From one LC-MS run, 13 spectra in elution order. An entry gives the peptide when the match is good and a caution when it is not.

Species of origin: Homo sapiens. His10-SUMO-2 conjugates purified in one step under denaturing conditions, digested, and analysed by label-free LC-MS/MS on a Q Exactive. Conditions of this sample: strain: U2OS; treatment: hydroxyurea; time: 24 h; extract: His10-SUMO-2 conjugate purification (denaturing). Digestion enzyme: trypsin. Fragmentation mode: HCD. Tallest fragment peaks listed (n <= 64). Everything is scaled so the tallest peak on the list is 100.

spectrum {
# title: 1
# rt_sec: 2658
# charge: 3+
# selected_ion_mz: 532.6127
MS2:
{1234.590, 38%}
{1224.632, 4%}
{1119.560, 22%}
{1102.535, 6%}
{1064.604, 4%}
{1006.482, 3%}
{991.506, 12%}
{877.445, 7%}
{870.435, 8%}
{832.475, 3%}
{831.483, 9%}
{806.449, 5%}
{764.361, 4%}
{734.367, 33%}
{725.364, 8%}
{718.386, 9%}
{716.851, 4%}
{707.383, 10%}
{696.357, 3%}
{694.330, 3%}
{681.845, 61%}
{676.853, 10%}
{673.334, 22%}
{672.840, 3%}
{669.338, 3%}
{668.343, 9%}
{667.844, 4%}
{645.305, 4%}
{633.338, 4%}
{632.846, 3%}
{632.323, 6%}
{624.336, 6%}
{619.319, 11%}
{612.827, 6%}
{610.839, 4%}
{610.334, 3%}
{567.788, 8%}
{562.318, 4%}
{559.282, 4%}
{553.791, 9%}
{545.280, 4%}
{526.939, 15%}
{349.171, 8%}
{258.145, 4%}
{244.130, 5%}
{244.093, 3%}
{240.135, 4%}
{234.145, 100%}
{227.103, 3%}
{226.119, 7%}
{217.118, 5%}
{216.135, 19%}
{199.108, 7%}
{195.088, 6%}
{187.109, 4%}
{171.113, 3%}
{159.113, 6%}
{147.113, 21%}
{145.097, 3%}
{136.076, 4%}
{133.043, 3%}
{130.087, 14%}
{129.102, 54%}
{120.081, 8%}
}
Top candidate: KDQC[+57.0215]LVRSFIDSK (firm, 99%)
Bonds covered: 10 of 12 | Measured neutral mass: 1594.816 Da
Labelled peaks: 234.145 [y2], 681.845 [b11^2], 129.102 [y1-H2O], 734.367 [y12^2], 673.334 [b11-NH3^2], 147.113 [y1], 216.135 [a2], 526.939 [parent-NH3^3], 130.087 [y1-NH3], 676.853 [y11^2], 668.343 [y11-NH3^2], 725.364 [b12^2], 349.171 [y3], 567.788 [b9^2], 120.081 [F immonium], 226.119 [b2-H2O], 612.827 [y10^2], 624.336 [b10^2], 244.130 [b2], 217.118 [y2-NH3], 716.851 [b12-NH3^2], 667.844 [y11-H2O^2], 1224.632 [y10], 1064.604 [y9], 559.282 [b9-NH3^2], 645.305 [b5], 227.103 [b2-NH3], 133.043 [C(cam) immonium], 696.357 [y6], 244.093 [DQ internal], 672.840 [b11-H2O^2]

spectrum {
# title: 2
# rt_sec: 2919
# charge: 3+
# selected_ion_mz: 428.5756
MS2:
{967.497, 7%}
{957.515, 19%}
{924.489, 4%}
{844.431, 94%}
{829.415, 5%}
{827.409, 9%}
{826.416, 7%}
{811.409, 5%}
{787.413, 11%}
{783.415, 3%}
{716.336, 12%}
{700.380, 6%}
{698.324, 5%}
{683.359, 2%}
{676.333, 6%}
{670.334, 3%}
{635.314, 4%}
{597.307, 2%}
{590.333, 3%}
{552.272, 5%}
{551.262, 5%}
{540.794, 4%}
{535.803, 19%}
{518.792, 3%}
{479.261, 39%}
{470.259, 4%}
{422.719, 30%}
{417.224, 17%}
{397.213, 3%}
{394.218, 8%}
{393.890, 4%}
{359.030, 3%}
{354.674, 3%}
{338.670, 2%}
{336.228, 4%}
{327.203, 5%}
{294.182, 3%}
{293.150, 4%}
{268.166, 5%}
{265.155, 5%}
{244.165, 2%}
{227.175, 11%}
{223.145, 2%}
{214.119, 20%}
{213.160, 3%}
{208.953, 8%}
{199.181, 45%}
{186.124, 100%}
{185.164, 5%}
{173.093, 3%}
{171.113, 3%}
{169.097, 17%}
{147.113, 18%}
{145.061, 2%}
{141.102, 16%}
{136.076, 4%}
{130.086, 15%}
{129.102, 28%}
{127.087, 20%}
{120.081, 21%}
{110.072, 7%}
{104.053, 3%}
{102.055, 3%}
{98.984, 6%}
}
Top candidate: NVLLGSSRYFK (firm, 99%)
Bonds covered: 7 of 10 | Measured neutral mass: 1282.705 Da
Labelled peaks: 186.124 [a2], 844.431 [y7], 199.181 [LL-CO internal], 479.261 [y8^2], 422.719 [y7^2], 129.102 [y1-H2O], 120.081 [F immonium], 214.119 [b2], 535.803 [y9^2], 957.515 [y8], 147.113 [y1], 130.086 [y1-NH3], 787.413 [y6], 227.175 [LL internal], 827.409 [y7-NH3], 826.416 [y7-H2O], 700.380 [y5], 185.164 [VL-CO internal], 327.203 [b3], 470.259 [y8-H2O^2], 136.076 [Y immonium], 171.113 [LG internal], 213.160 [VL internal], 294.182 [y2], 145.061 [GS internal]

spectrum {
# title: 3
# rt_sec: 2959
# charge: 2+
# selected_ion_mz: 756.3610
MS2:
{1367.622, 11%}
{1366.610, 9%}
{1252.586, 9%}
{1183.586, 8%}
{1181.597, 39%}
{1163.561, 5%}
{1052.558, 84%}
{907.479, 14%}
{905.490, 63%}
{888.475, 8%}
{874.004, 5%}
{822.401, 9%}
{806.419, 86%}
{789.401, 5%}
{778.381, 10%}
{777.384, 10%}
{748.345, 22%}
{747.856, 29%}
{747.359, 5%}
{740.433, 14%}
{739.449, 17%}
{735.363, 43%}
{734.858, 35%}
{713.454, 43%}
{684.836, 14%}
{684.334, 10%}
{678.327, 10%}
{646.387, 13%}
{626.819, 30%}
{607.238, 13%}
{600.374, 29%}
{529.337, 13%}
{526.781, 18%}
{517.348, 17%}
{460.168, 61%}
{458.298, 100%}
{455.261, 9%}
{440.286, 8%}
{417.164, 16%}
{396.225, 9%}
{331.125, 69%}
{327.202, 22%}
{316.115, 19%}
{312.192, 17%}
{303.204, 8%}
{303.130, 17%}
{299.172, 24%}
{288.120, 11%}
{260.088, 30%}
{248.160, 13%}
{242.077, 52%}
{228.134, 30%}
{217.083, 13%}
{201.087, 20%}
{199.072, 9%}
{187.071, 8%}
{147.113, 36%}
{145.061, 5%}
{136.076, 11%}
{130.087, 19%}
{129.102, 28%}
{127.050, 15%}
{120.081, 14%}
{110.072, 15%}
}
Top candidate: [+43.0058]-TDAEFVC[+57.0215]ERTLK (firm, 99%)
Bonds covered: 9 of 11 | Measured neutral mass: 1510.707 Da
Labelled peaks: 806.419 [y6], 1052.558 [y8], 331.125 [b3], 905.490 [y7], 460.168 [b4], 242.077 [b2-H2O], 1181.597 [y9], 147.113 [y1], 260.088 [b2], 626.819 [y10^2], 747.856 [parent-NH3^2], 129.102 [y1-H2O], 201.087 [AE internal], 316.115 [DAE internal], 130.087 [y1-NH3], 526.781 [y8^2], 517.348 [y4], 303.130 [a3], 684.836 [y11^2+i], 120.081 [F immonium], 646.387 [y5], 607.238 [b5], 684.334 [y11^2], 187.071 [DA internal], 747.359 [parent-H2O^2], 145.061 [b1]

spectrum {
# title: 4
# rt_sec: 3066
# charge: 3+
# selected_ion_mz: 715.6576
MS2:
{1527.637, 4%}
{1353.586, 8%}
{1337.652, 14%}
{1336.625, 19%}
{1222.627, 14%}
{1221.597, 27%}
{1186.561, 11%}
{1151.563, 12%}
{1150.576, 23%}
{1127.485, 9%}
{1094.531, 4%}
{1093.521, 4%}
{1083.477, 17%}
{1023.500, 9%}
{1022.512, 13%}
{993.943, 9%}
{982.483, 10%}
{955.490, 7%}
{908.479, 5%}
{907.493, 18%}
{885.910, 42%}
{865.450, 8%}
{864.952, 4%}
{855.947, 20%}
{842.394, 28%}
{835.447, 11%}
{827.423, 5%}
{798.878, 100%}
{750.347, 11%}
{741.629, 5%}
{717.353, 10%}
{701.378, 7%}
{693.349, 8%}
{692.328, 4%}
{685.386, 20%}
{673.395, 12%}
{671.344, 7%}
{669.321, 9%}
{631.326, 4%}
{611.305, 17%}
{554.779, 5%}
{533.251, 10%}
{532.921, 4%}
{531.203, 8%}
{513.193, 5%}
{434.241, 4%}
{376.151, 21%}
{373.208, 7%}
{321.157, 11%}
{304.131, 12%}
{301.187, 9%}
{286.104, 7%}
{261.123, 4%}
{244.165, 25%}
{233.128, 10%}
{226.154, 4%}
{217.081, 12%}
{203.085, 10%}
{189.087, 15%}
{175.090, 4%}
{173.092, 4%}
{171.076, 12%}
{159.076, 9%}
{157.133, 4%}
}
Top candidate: GTN[+0.9840]TSSPYDAGADYLRAC[+57.0215]PK (firm, 99%)
Bonds covered: 12 of 19 | Measured neutral mass: 2143.951 Da
Labelled peaks: 798.878 [y14^2], 885.910 [y16^2], 842.394 [y15^2], 1221.597 [y11], 244.165 [y2], 1150.576 [y10], 376.151 [PYD internal], 1336.625 [y12], 907.493 [y7], 611.305 [y11^2], 189.087 [TS internal], 1022.512 [y8], 171.076 [TS-H2O internal], 217.081 [TN[+0.9840] internal], 750.347 [y13^2], 233.128 [PY-CO internal], 159.076 [b2], 993.943 [y18^2], 531.203 [b6-H2O], 261.123 [PY internal], 631.326 [y5], 226.154 [y2-H2O]

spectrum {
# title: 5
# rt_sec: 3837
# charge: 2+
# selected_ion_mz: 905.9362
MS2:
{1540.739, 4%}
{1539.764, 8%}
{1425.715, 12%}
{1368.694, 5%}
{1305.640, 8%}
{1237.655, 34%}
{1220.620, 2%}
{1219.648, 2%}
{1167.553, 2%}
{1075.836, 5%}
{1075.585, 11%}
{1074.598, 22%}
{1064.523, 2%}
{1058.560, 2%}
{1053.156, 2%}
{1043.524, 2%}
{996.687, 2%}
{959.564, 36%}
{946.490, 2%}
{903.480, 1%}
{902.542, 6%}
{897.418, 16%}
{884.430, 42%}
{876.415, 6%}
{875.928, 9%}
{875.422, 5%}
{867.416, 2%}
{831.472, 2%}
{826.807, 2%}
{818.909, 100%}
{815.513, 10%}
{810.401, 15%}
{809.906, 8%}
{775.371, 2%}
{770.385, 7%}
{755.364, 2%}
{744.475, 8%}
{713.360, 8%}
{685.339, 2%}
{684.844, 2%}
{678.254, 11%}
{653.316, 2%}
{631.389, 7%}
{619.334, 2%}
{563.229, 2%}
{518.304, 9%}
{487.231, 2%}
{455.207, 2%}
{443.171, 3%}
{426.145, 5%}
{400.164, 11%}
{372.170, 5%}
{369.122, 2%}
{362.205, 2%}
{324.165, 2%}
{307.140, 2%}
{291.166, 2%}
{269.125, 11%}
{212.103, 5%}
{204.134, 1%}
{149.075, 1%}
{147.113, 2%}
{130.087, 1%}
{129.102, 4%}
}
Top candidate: [+43.0058]-MPNGMYDGSALIRASGK (firm, 99%)
Bonds covered: 16 of 16 | Measured neutral mass: 1809.858 Da
Labelled peaks: 818.909 [y16^2], 959.564 [y10], 1237.655 [y12], 1074.598 [y11], 897.418 [parent-NH3^2], 810.401 [y16-NH3^2], 1425.715 [y14], 269.125 [PNG internal], 400.164 [PNGM internal], 678.254 [PNGMYD internal], 815.513 [y8], 518.304 [y5], 744.475 [y7], 1539.764 [y15], 713.360 [y14^2], 809.906 [y16-H2O^2], 770.385 [y15^2], 631.389 [y6], 902.542 [y9], 212.103 [PN internal], 1368.694 [y13], 426.145 [b4-NH3], 129.102 [y1-H2O], 443.171 [b4], 362.205 [y4], 563.229 [PNGMY internal], 1219.648 [y12-H2O], 1220.620 [y12-NH3], 684.844 [y13^2], 369.122 [b3-NH3], 147.113 [y1], 619.334 [y12^2], 291.166 [y3], 204.134 [y2], 130.087 [y1-NH3]

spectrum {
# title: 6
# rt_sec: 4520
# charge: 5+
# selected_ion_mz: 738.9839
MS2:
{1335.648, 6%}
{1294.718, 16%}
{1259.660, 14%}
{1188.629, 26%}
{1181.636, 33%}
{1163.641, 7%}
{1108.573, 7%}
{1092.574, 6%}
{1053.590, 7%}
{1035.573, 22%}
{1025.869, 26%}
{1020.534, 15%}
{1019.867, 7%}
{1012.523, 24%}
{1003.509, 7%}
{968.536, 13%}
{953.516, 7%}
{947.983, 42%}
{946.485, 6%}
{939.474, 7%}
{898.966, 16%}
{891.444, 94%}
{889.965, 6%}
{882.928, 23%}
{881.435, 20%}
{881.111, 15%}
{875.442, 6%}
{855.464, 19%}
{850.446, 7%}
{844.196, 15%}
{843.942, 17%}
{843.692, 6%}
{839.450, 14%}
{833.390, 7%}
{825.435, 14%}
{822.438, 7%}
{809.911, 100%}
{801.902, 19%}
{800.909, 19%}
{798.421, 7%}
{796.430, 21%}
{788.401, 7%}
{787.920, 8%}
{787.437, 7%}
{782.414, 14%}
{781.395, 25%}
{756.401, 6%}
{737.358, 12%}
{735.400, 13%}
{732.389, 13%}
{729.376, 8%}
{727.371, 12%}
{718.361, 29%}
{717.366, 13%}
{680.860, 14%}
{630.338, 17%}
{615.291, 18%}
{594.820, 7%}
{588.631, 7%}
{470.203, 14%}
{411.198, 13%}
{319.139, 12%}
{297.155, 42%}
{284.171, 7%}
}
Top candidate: GFNPAQPLNIRMNLTQLYGSNTAGYIVC[+57.0215]RGVHK with an M+1 precursor (good, 90%)
Bonds covered: 17 of 32 | Measured neutral mass: 3689.883 Da (M+1 peak)
Labelled peaks: 809.911 [y15^2], 891.444 [y16^2], 297.155 [PAQ internal], 947.983 [y17^2], 718.361 [b13-H2O^2], 1025.869 [y27^3], 1188.629 [y10], 781.395 [y14^2], 882.928 [y16-NH3^2], 800.909 [y15-H2O^2], 855.464 [y7], 615.291 [b6], 630.338 [y11^2], 1259.660 [y11], 470.203 [b5-NH3], 825.435 [b8], 680.860 [y12^2], 411.198 [NPAQ internal], 968.536 [y8], 319.139 [b3], 727.371 [b13^2], 729.376 [y13-NH3^2], 939.474 [b9], 284.171 [y2], 1003.509 [y18-NH3^2], 594.820 [y10^2], 1108.573 [b20^2], 756.401 [y6], 946.485 [b17-NH3^2], 889.965 [b16-NH3^2]

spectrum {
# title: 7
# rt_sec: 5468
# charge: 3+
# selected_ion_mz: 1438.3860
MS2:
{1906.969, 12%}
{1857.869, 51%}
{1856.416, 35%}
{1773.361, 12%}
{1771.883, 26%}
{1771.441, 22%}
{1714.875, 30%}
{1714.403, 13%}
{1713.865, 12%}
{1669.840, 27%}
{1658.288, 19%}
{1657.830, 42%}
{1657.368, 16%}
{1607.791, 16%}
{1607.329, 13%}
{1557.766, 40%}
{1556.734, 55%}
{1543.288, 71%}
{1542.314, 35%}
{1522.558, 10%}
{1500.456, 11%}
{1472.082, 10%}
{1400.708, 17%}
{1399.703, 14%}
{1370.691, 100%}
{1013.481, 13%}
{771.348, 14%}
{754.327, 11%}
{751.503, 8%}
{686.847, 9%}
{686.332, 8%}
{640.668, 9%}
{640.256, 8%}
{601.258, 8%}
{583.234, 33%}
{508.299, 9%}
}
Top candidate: EEENVGIDITEPLYMQRLGEINVIGEPFLNVNC[+57.0215]EHIK with an M+1 precursor (fair, 80%)
Measured neutral mass: 4312.136 Da (M+1 peak)
Labelled peaks: 1370.691 [y11], 1556.734 [y13], 1542.314 [y26^2], 1856.416 [y32^2], 583.234 [b5-H2O], 1669.840 [y14], 1657.368 [y28^2], 771.348 [b7], 1013.481 [y8], 1713.865 [y29^2], 754.327 [b7-NH3], 686.332 [y5], 601.258 [b5], 640.256 [b6-H2O]

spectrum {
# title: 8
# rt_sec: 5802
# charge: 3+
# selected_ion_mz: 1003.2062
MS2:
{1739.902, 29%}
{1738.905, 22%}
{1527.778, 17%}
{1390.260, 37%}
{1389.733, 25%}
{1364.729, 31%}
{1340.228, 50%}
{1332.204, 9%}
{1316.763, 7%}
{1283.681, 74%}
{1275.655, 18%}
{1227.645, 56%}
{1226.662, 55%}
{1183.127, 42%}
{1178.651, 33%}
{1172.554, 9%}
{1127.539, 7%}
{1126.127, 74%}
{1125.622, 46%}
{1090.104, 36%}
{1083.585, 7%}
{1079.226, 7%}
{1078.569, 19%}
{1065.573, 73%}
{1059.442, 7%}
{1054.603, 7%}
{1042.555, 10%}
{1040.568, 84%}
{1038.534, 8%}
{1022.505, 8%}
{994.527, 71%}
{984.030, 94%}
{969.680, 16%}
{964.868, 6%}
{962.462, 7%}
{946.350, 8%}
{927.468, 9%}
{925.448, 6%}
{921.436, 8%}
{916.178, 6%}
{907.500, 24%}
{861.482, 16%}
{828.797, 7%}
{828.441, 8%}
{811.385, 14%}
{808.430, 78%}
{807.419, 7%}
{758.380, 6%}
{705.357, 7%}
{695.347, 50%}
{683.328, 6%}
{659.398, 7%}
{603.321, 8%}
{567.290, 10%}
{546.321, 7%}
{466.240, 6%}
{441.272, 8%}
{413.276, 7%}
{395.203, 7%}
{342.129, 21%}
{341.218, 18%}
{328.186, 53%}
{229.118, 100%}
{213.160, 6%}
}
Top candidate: VEVLNSDAVLPSRVYWIASVIQTAGYR with an M+1 precursor (good, 85%)
Bonds covered: 20 of 26 | Measured neutral mass: 3006.597 Da (M+1 peak)
Labelled peaks: 229.118 [b2], 984.030 [y17^2], 1040.568 [b10], 808.430 [y7], 1283.681 [y23^2], 1126.127 [y20^2+i], 1065.573 [y10], 994.527 [y9], 1226.662 [y22^2], 328.186 [b3], 695.347 [y6], 1340.228 [y24^2], 1125.622 [y20^2], 1183.127 [y21^2], 1090.104 [y19^2], 1178.651 [y11], 1364.729 [y12], 1389.733 [y25^2], 907.500 [y8], 341.218 [VIQ internal], 1527.778 [y13], 811.385 [b8-NH3], 567.290 [y5], 927.468 [b9], 441.272 [b4], 603.321 [PSRVY internal], 395.203 [y3], 413.276 [a4], 213.160 [VL internal], 466.240 [y4]

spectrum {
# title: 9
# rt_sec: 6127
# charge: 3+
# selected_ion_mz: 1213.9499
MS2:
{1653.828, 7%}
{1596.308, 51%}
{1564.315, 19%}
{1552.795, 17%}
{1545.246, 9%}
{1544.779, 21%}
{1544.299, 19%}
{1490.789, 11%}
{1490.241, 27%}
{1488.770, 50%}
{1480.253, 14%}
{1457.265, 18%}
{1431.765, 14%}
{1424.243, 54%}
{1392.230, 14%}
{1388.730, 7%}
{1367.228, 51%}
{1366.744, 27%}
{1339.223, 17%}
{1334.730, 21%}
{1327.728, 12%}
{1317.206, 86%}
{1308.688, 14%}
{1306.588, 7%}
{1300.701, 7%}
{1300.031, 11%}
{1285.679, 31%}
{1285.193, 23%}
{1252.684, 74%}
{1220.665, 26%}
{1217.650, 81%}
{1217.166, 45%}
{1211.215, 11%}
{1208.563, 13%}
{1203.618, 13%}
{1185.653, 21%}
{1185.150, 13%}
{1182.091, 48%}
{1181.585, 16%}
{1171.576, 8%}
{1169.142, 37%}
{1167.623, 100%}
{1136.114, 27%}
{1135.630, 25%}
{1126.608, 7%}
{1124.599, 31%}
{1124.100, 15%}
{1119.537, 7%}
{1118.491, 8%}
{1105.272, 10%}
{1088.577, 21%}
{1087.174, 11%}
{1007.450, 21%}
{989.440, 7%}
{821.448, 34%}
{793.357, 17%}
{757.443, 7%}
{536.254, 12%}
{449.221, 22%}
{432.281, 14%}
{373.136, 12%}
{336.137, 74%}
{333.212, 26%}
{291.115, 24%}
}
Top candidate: GMFLSQEDVEAVSANATAATTVLRQLDM[+15.9949]ELVSVK (good, 90%)
Bonds covered: 15 of 33 | Measured neutral mass: 3638.828 Da
Labelled peaks: 1167.623 [y22^2], 1317.206 [y25^2], 336.137 [b3], 1252.684 [y24^2], 1424.243 [y27^2], 1596.308 [y30^2], 1488.770 [y28^2], 1217.166 [y23^2], 821.448 [y7], 1124.599 [y21^2+i], 1366.744 [y26^2], 333.212 [y3], 1285.193 [y25-CH4SO^2], 449.221 [b4], 1185.653 [y23-CH4SO^2+i], 1088.577 [y20^2], 1334.730 [y26-CH4SO^2], 1007.450 [b9], 1544.299 [y29-NH3^2], 1564.315 [y30-CH4SO^2], 793.357 [b7], 1552.795 [y29^2], 1124.100 [y21^2], 1308.688 [y25-NH3^2], 432.281 [y4], 1480.253 [y28-NH3^2], 1185.150 [y23-CH4SO^2], 536.254 [b5], 373.136 [QED internal], 1118.491 [b10-H2O], 757.443 [y7-CH4SO], 989.440 [b9-H2O], 1306.588 [b12]

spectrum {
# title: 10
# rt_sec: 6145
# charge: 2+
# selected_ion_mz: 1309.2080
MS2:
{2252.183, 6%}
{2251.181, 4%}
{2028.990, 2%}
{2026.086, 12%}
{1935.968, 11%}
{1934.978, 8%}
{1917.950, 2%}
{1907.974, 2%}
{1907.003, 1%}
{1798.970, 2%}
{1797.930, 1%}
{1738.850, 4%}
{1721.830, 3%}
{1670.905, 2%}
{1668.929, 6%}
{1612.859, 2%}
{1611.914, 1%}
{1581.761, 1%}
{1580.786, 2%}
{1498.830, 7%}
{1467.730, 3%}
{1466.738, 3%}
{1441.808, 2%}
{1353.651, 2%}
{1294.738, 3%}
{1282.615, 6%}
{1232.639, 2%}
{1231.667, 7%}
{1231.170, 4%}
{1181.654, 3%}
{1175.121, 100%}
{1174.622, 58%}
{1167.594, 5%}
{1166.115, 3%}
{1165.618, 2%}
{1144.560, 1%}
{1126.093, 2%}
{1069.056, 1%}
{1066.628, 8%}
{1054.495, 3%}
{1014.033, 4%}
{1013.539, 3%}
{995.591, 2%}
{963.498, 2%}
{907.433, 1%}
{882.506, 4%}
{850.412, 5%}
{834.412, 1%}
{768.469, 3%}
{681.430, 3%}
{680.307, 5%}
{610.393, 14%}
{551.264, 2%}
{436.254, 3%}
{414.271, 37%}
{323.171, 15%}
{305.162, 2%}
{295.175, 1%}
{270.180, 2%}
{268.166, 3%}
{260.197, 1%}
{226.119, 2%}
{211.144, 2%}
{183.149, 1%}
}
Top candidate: [+43.0058]-IIPPQPMEGLGFLDALNSAPVPGIK (firm, 99%)
Bonds covered: 18 of 24 | Measured neutral mass: 2616.401 Da
Labelled peaks: 1175.121 [y23^2+i], 1174.622 [y23^2], 414.271 [y4], 323.171 [PPQ internal], 610.393 [y6], 2026.086 [y20], 1066.628 [y11], 1231.667 [y24^2+i], 1498.830 [y15], 1668.929 [y17], 2252.183 [y22+i], 680.307 [PPQPME internal], 882.506 [y9], 1014.033 [y20^2+i], 1231.170 [y24^2], 2251.181 [y22], 1294.738 [y13], 1181.654 [y12], 1166.115 [y23-NH3^2], 268.166 [APV internal], 681.430 [y7], 436.254 [IPPQ internal], 768.469 [y8], 1013.539 [y20^2], 1126.093 [y22^2], 1165.618 [y23-H2O^2], 226.119 [PQ internal], 211.144 [IP internal], 551.264 [PPQPM internal], 995.591 [y10], 1441.808 [y14], 270.180 [b2], 1069.056 [y21-NH3^2], 260.197 [y2], 183.149 [IP-CO internal], 1611.914 [y16]

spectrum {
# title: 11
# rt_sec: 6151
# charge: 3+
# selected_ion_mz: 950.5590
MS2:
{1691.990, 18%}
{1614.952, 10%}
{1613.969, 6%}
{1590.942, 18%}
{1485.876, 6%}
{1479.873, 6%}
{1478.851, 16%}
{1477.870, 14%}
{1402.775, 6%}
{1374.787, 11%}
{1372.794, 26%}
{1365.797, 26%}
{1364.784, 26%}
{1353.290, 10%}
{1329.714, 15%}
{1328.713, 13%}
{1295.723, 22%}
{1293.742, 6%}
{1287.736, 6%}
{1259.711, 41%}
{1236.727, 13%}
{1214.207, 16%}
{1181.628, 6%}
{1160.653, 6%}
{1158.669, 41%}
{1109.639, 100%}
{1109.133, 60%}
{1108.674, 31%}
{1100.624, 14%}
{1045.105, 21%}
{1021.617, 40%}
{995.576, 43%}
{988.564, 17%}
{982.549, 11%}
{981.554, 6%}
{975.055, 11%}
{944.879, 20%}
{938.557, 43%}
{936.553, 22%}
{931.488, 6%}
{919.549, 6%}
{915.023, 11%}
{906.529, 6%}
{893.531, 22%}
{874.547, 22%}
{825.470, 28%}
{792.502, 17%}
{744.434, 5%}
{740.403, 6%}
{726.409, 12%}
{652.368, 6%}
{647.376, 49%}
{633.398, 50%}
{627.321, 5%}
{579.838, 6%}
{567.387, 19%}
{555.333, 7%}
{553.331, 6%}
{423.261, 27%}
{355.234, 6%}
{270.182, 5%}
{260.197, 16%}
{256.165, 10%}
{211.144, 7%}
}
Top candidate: [+43.0058]-ILRWNVLGLQGALLTHFLQPIYLK (firm, 99%)
Bonds covered: 18 of 23 | Measured neutral mass: 2848.655 Da
Labelled peaks: 1109.639 [b19^2+i], 1109.133 [b19^2], 633.398 [y5], 647.376 [b11^2], 995.576 [b8], 938.557 [b7], 1158.669 [y9], 1259.711 [y10], 1021.617 [y8], 1108.674 [b9], 825.470 [b6], 423.261 [y3], 1372.794 [y11], 1365.797 [b12+i], 1364.784 [b12], 874.547 [y7], 1295.723 [b22^2], 1045.105 [b18^2], 944.879 [parent-NH3^3], 1691.990 [b15], 1590.942 [b14], 988.564 [b17^2], 260.197 [y2], 1214.207 [b21^2], 1100.624 [b19-NH3^2], 1477.870 [b13], 1236.727 [b10], 726.409 [b5], 915.023 [b16^2], 211.144 [PI internal], 1485.876 [y12], 355.234 [GALL internal], 919.549 [y16-NH3^2], 1613.969 [y14], 906.529 [b16-NH3^2], 579.838 [y9^2], 1293.742 [b11], 270.182 [b2], 744.434 [y6-NH3]

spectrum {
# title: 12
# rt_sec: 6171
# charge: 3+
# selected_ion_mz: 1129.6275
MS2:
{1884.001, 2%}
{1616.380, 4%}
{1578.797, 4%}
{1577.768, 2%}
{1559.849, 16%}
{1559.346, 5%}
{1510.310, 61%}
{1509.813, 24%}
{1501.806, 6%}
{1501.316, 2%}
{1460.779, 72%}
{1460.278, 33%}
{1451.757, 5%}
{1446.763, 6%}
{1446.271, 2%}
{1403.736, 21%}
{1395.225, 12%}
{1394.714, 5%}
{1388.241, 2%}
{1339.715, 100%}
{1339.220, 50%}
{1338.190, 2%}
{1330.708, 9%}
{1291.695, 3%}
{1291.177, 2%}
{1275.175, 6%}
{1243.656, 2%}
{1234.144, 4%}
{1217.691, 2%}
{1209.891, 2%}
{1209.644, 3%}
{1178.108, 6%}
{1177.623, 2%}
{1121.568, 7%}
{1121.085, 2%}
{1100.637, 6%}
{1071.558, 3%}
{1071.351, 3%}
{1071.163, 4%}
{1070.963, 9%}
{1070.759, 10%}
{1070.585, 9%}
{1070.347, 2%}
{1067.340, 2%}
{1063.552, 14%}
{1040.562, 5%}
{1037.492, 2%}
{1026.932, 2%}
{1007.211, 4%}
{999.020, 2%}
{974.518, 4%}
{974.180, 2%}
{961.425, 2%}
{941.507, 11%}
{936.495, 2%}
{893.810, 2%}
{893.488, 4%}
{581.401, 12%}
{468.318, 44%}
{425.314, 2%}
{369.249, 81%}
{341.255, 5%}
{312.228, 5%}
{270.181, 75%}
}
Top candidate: [+43.0058]-ILVVIEPLLIDEDYYARVEGREIISNLAK (good, 90%)
Bonds covered: 10 of 28 | Measured neutral mass: 3385.861 Da
Labelled peaks: 1339.715 [y23^2+i], 369.249 [b3], 270.181 [b2], 1460.779 [y25^2+i], 1510.310 [y26^2+i], 1339.220 [y23^2], 468.318 [b4], 1460.278 [y25^2], 1509.813 [y26^2], 1403.736 [y24^2], 1559.849 [y27^2+i], 1063.552 [y18^2], 581.401 [b5], 1395.225 [y24-NH3^2], 941.507 [y16^2], 1330.708 [y23-NH3^2], 1070.585 [b18-H2O^2], 1100.637 [y10], 341.255 [a3], 1559.346 [y27^2], 1451.757 [y25-NH3^2], 312.228 [LVV internal], 1234.144 [y21^2], 425.314 [LVVI internal], 999.020 [y17^2]

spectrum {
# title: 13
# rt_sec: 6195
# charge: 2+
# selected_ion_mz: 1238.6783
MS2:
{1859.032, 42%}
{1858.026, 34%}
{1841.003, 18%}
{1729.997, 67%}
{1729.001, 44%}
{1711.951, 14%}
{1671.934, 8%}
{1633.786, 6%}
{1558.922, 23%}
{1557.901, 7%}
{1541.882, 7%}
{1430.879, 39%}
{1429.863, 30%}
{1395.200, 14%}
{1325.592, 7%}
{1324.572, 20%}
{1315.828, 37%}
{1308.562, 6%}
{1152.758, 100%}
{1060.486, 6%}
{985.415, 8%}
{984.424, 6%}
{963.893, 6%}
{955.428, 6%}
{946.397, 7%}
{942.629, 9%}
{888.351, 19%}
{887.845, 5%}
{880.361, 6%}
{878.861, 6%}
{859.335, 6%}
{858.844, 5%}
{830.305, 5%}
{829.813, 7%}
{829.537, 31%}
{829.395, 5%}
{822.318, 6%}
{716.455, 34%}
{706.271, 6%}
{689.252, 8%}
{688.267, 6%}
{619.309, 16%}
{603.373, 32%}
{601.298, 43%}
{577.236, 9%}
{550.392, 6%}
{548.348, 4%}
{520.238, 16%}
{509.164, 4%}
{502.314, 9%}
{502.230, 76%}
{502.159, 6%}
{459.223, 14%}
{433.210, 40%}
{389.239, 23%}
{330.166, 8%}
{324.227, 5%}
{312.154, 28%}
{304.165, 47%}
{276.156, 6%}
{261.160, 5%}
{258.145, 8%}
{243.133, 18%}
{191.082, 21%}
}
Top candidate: [+43.0058]-FLESVEGNQNYPLLLLTLLEK (firm, 99%)
Bonds covered: 17 of 20 | Measured neutral mass: 2475.342 Da
Labelled peaks: 1152.758 [y10], 502.230 [b4-H2O], 1729.997 [y15+i], 304.165 [b2], 1729.001 [y15], 601.298 [b5-H2O], 1859.032 [y16+i], 433.210 [b3], 1430.879 [y12+i], 1315.828 [y11], 716.455 [y6], 1858.026 [y16], 603.373 [y5], 829.537 [y7], 1429.863 [y12], 312.154 [LES-H2O internal], 389.239 [y3], 191.082 [b1], 1324.572 [b11], 243.133 [LE internal], 1841.003 [y16-NH3], 520.238 [b4], 619.309 [b5], 1711.951 [y15-NH3], 502.314 [y4], 942.629 [y8], 330.166 [LES internal], 258.145 [y2-H2O], 1557.901 [y13], 276.156 [y2], 324.227 [PLL internal]